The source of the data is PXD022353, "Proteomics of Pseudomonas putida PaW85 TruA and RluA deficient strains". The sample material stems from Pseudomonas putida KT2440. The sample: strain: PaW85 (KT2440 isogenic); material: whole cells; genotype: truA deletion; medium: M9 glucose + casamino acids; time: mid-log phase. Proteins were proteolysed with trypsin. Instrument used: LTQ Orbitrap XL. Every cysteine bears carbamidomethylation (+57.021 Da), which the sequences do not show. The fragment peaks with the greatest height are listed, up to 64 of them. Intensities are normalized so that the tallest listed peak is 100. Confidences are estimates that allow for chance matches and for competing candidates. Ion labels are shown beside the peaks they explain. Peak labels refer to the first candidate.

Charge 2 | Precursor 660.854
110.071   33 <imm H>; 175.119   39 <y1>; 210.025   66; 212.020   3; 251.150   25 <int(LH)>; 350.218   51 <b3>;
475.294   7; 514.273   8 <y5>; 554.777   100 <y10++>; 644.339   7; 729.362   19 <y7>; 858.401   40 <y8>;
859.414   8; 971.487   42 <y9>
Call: VLHLETNPGNAR (prob. 0.99)
Mods: none
Molecular formula: C56H93N19O18
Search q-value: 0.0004
Neutral mass: 1319.693 Da
Order not fixed by the main ion series: V1-L2, T6-N7, P8-A11